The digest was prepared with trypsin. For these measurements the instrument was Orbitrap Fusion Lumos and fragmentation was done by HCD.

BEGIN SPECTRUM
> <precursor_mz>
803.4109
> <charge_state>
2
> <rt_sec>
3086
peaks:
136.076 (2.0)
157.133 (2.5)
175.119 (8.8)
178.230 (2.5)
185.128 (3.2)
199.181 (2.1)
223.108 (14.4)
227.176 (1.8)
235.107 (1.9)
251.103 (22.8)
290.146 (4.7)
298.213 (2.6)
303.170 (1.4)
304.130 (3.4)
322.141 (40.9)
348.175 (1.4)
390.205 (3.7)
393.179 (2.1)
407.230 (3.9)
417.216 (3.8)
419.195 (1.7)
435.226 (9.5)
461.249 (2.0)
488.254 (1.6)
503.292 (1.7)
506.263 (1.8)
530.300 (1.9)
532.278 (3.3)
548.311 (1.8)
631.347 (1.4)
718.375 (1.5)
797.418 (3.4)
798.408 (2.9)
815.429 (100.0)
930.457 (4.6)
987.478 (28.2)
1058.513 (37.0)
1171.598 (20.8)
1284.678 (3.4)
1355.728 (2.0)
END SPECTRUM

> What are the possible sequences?
SYALLAGDPSVLEDR (confident, 99%)

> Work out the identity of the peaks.
175.12 [y1 +R], 290.15 [y2 +D], 419.20 [y3 +E], 532.28 [y4 +L], 631.35 [y5 +V], 718.38 [y6 +S], 815.43 [y7 +P], 930.46 [y8 +D], 987.48 [y9 +G], 1058.51 [y10 +A], 1171.60 [y11 +L], 1284.68 [y12 +L], 1355.73 [y13 +A], 251.10 [b2 +SY], 322.14 [b3 +A], 435.23 [b4 +L], 548.31 [b5 +L], 797.42 [y7-H2O], 798.41 [y7-NH3], 304.13 [b3-H2O], 417.22 [b4-H2O], 530.30 [b5-H2O], 223.11 [a2], 407.23 [a4], 157.13 [internal AL-CO], 185.13 [internal AL], 199.18 [internal LL-CO], 227.18 [internal LL], 235.11 [internal YA], 298.21 [internal ALL], 136.08 [imm Y]

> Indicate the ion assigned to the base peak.
Peak at m/z 815.429, assigned y7: the last 7 residues (PSVLEDR), charge 1+.

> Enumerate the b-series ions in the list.
b2, b3, b4 and b5.

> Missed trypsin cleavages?
No site was missed.